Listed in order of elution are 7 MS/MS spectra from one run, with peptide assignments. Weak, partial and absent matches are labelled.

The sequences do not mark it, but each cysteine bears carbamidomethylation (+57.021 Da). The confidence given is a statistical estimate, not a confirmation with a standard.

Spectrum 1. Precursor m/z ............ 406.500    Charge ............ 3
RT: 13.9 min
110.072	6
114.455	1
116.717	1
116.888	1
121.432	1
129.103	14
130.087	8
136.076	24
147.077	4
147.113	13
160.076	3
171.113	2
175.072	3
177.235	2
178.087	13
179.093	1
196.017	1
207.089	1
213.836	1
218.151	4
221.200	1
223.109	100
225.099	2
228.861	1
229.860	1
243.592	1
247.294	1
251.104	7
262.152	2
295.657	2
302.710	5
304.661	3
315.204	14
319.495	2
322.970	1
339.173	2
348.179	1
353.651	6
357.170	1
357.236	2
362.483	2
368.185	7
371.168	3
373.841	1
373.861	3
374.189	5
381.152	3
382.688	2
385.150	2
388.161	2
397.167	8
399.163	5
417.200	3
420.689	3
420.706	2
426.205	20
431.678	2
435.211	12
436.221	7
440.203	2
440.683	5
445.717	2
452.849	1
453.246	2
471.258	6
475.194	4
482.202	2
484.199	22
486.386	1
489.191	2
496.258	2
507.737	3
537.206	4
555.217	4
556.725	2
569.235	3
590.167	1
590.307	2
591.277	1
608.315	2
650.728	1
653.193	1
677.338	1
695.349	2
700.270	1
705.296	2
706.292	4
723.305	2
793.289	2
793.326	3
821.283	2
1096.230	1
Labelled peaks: 110.072 [immonium H], 129.103 [y1-H2O], 130.087 [y1-NH3], 136.076 [immonium Y], 147.077 [int SS-CO], 147.113 [y1], 175.072 [int SS], 207.089 [int SH-H2O], 218.151 [y2], 223.109 [a2], 225.099 [int SH], 251.104 [b2], 304.661 [y6-H3PO4 2+], 315.204 [y3], 348.179 [y7-H3PO4 2+], 353.651 [y6 2+], 373.841 [parent-H3PO4 3+], 388.161 [y7-H2O 2+], 397.167 [y7 2+], 399.163 [int SSSH], 431.678 [y8-H2O 2+], 435.211 [y9-H3PO4 2+], 440.683 [y8 2+], 471.258 [y5-H3PO4], 475.194 [y9-H2O 2+], 482.202 [y4], 484.199 [y9 2+], 556.725 [y10-H2O 2+], 569.235 [y5], 608.315 [y6-H3PO4], 695.349 [y7-H3PO4], 706.292 [y6], 793.326 [y7]
Possible identities:
1. SYSSSHSS(+79.97)PAK	strong, 90%
2. SYSSSHS(+79.97)SPAK	very weak, 5%
The fragments leave the site open.
Chemical formula: C47H73N14O22P
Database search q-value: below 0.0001
From protein: Inactive tyrosine-protein kinase PEAK1 (PEAK1, Q9H792)
Measured neutral mass: 1216.478 Da

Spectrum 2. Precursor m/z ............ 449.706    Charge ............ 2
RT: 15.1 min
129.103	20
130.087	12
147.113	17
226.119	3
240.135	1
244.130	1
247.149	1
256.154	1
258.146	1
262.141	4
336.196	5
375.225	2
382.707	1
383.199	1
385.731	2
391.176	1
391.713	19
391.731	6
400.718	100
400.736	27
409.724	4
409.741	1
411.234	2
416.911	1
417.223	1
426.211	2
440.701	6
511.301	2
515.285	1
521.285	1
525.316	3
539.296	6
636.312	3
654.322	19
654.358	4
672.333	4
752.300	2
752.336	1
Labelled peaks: 129.103 [y1-H2O], 130.087 [y1-NH3], 147.113 [y1], 244.130 [y2-H2O], 258.146 [y5-H3PO4 2+], 262.141 [y2], 336.196 [y6-H3PO4 2+], 375.225 [y3], 400.718 [parent-H3PO4 2+], 426.211 [b4-H3PO4], 440.701 [parent-H2O 2+], 515.285 [y5-H3PO4], 539.296 [b5-H3PO4], 654.322 [b6-H3PO4], 752.300 [b6], 752.336 [y6-NH3]
Possible identities:
1. ERAS(+79.97)LDK	strong, 85%
Chemical formula: C33H60N11O16P
Measured neutral mass: 897.397 Da

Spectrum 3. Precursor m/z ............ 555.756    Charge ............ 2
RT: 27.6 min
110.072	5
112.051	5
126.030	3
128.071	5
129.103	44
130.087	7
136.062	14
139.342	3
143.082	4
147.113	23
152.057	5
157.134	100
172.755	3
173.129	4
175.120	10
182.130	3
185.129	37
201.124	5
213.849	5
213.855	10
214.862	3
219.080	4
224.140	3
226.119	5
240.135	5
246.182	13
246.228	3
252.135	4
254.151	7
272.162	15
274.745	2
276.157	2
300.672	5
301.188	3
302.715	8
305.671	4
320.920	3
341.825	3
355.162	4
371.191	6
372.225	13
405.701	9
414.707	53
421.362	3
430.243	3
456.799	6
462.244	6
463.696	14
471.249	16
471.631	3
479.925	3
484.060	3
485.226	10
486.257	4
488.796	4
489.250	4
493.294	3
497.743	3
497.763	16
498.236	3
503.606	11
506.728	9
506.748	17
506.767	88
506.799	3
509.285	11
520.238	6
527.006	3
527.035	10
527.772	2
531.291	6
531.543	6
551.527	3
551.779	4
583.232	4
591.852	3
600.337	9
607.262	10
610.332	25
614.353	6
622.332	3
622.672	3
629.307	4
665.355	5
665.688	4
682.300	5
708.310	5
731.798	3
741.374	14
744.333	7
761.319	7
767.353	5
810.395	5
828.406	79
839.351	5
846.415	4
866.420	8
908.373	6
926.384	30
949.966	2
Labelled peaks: 110.072 [immonium H], 129.103 [y1-H2O], 130.087 [y1-NH3], 147.113 [y1], 157.134 [a2], 173.129 [int LS-CO], 185.129 [b2], 201.124 [int LS], 219.080 [int SM], 246.182 [y2], 254.151 [b3-H2O], 272.162 [b3], 305.671 [y6-H3PO4 2+], 371.191 [y7-H3PO4 2+], 372.225 [y4-H3PO4], 414.707 [y8-H3PO4 2+], 463.696 [y8 2+], 471.249 [y9-H3PO4 2+], 506.767 [parent-H3PO4 2+], 509.285 [y5-H3PO4], 520.238 [y9 2+], 607.262 [y5], 610.332 [y6-H3PO4], 708.310 [y6], 741.374 [y7-H3PO4], 767.353 [b8-H3PO4], 828.406 [y8-H3PO4], 839.351 [y7], 866.420 [b9-H3PO4], 908.373 [y8-H2O], 926.384 [y8]
Possible identities:
1. ALSMTHGS(+79.97)VK	very strong, 99%
Chemical formula: C43H76N13O17PS
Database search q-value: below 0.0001
From protein: Sodium-dependent phosphate transporter 2 (SLC20A2, Q08357)
Measured neutral mass: 1109.497 Da

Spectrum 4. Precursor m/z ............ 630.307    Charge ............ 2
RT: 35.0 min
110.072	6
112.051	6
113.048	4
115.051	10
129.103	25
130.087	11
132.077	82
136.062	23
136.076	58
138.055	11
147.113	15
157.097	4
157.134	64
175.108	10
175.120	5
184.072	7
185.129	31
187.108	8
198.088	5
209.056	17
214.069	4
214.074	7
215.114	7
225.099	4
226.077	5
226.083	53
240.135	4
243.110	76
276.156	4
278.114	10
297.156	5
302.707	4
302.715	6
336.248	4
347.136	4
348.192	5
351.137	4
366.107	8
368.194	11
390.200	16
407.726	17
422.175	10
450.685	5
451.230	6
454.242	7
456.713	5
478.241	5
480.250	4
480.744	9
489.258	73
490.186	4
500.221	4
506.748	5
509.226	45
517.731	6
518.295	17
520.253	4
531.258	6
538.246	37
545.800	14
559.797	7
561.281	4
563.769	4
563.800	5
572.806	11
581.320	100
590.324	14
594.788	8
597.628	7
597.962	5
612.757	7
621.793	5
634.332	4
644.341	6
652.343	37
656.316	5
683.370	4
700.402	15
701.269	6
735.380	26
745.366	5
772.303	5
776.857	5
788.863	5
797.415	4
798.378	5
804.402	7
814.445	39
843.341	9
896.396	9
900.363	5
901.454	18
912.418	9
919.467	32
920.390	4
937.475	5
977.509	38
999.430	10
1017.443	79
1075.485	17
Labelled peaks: 129.103 [y1-H2O], 130.087 [y1-NH3], 136.076 [immonium Y], 147.113 [y1], 157.134 [a2], 185.129 [b2], 276.156 [y2], 278.114 [int YN], 348.192 [b3], 390.200 [y3], 407.726 [y7-H3PO4 2+], 456.713 [y7 2+], 489.258 [y8-H3PO4 2+], 518.295 [y4], 531.258 [b5-H3PO4], 538.246 [y8 2+], 545.800 [y9-H3PO4 2+], 581.320 [parent-H3PO4 2+], 594.788 [y9 2+], 621.793 [parent-NH3 2+], 644.341 [b6-H3PO4], 700.402 [y6-H3PO4], 798.378 [y6], 814.445 [y7-H3PO4], 912.418 [y7], 977.509 [y8-H3PO4], 1075.485 [y8]
Possible identities:
1. ALYNS(+79.97)IKNEK	very strong, 99%
Chemical formula: C52H87N14O20P
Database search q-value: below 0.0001
From protein: PH and SEC7 domain-containing protein 3 (PSD3, Q9NYI0)
Measured neutral mass: 1258.599 Da

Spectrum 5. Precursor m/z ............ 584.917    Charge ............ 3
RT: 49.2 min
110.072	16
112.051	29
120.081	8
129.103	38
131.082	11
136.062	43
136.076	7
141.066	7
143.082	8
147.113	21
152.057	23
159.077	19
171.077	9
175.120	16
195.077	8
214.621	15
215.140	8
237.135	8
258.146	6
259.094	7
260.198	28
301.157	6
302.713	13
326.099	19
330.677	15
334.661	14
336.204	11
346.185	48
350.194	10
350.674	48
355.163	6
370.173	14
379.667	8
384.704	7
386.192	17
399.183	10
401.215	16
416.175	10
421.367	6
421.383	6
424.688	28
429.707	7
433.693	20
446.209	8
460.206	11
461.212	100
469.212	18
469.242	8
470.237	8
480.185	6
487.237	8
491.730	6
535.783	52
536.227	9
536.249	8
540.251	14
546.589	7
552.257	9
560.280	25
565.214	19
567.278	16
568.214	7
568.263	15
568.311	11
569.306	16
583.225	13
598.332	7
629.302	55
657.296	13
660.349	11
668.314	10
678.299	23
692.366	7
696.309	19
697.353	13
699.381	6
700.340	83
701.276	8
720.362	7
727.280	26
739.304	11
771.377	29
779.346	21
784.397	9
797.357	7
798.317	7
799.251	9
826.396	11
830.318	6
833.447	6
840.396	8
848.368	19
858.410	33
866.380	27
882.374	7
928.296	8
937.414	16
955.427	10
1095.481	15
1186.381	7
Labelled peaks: 131.082 [int AS-CO], 141.066 [int AS-H2O], 143.082 [int AA], 159.077 [int AS], 175.120 [y1], 215.140 [int LT], 346.185 [y3], 350.194 [b7-H3PO4 2+], 350.674 [y7-H3PO4 2+], 386.192 [y8-H3PO4 2+], 399.183 [b7 2+], 429.707 [y9-H3PO4 2+], 433.693 [b8-H2O 2+], 461.212 [y4], 469.212 [b9-H2O 2+], 552.257 [parent-H3PO4 3+], 560.280 [y5], 565.214 [b5-H2O], 583.225 [b5], 598.332 [b6-H3PO4], 629.302 [y6-H3PO4], 668.314 [a6], 678.299 [b6-H2O], 696.309 [b6], 699.381 [b7-H3PO4], 700.340 [y7-H3PO4], 727.280 [y6], 771.377 [y8-H3PO4], 779.346 [b7-H2O], 797.357 [b7], 798.317 [y7], 858.410 [y9-H3PO4], 866.380 [b8-H2O], 937.414 [b9-H2O], 955.427 [b9], 1095.481 [b11-H3PO4]
Possible identities:
1. SRT(+79.97)ASLTSAAS(+79.97)VDGNR	weak, 50%
2. S(+79.97)RTASLTSAAS(+79.97)VDGNR	weak, 45%
3. SRTAS(+79.97)LTSAAS(+79.97)VDGNR	very weak, 5%
The fragments leave the site open.
From protein: Protein NDRG2 (NDRG2, Q9UN36)
Measured neutral mass: 1751.729 Da

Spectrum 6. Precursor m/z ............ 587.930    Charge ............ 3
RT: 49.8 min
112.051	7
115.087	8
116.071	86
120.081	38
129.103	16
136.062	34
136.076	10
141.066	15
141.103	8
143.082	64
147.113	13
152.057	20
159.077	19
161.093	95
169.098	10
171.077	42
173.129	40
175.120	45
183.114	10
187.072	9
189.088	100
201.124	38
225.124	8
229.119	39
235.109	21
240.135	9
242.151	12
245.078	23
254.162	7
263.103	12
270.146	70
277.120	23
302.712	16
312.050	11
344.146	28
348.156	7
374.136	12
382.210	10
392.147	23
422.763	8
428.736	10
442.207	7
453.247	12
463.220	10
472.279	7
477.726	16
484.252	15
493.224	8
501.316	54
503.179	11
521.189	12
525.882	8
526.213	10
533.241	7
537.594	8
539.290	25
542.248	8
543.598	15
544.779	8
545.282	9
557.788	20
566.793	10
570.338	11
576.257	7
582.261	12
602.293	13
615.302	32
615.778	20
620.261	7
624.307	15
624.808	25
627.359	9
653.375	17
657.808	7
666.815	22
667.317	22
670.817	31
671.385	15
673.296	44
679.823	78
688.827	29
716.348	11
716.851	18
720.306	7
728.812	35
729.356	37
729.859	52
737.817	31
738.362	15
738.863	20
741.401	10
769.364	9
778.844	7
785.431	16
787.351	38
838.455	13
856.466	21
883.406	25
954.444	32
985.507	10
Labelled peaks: 120.081 [immonium F], 161.093 [a2], 171.077 [b2-H2O], 173.129 [int TV-CO], 175.120 [y1], 183.114 [int TV-H2O], 189.088 [b2], 201.124 [int TV], 229.119 [int VE], 235.109 [int DF-CO], 245.078 [int ED], 263.103 [int DF], 270.146 [b3-H2O], 277.120 [int FE], 344.146 [int VED], 348.156 [int FEA], 374.136 [int EDF-H2O], 392.147 [int EDF], 428.736 [y8-H3PO4 2+], 442.207 [y7 2+], 477.726 [y8 2+], 501.316 [y4], 521.189 [int EDFE], 533.241 [y9-H2O 2+], 542.248 [y9 2+], 566.793 [y10-H3PO4 2+], 570.338 [y5-H3PO4], 615.778 [y10 2+], 624.307 [y11-H3PO4 2+], 671.385 [y6-H3PO4], 673.296 [y11 2+], 688.827 [y12-H3PO4 2+], 728.812 [y12-H2O 2+], 737.817 [y12 2+], 738.362 [y13-H3PO4 2+], 738.863 [y13-H3PO4 2+ iso1], 769.364 [y6], 778.844 [y13-NH3 2+], 785.431 [y7-H3PO4], 787.351 [y13 2+], 856.466 [y8-H3PO4], 883.406 [y7], 954.444 [y8], 985.507 [y9-H3PO4]
Possible identities:
1. STVEDFEANTS(+79.97)PTKR	very strong, 98%
Chemical formula: C70H113N20O31P
From protein: Protein FAM171B (FAM171B, Q6P995)
Measured neutral mass: 1760.768 Da

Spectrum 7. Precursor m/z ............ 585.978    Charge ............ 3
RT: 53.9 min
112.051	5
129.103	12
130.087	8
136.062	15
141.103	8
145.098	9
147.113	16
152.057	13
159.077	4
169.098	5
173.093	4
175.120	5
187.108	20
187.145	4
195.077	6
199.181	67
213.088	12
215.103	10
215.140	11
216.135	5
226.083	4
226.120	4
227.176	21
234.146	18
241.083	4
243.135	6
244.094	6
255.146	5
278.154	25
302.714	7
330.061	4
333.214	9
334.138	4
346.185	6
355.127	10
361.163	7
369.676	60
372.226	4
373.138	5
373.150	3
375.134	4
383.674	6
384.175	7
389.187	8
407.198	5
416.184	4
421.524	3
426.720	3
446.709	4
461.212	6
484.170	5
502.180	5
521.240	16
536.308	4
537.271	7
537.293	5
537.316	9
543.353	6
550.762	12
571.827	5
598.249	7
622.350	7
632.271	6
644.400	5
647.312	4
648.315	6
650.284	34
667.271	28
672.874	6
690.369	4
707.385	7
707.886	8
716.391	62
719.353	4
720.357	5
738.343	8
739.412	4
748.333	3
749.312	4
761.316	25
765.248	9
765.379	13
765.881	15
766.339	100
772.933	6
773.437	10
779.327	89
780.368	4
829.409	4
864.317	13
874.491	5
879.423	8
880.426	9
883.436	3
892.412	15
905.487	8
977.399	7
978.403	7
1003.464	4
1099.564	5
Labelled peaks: 129.103 [y1-H2O], 130.087 [y1-NH3], 147.113 [y1], 199.181 [a2], 215.140 [y4-NH3 2+], 216.135 [y2-H2O], 227.176 [b2], 234.146 [y2], 333.214 [y3], 536.308 [y10-H3PO4 2+], 543.353 [y5], 571.827 [y11-H3PO4 2+], 622.350 [y12-H3PO4 2+], 644.400 [y6], 672.874 [y13-H3PO4 2+], 716.391 [y14-H3PO4 2+], 765.379 [y14 2+], 765.881 [y14 2+ iso1], 772.933 [y15-H3PO4 2+], 773.437 [y7], 874.491 [y8]
Possible identities:
1. IISTTAS(+79.97)KTETPIVSK	strong, 95%
Chemical formula: C73H131N18O29P
From protein: Vesicle-associated membrane protein-associated protein B/C (VAPB, O95292)
Measured neutral mass: 1754.912 Da

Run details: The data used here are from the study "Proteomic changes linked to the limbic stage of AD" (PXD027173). The sample was obtained from Homo sapiens. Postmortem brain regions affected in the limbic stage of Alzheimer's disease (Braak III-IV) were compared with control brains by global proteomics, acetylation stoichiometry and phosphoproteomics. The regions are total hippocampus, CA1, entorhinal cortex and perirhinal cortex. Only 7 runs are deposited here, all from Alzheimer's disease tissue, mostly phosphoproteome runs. Digestion enzyme: trypsin. Precursors were fragmented using HCD; instrument: Q Exactive HF.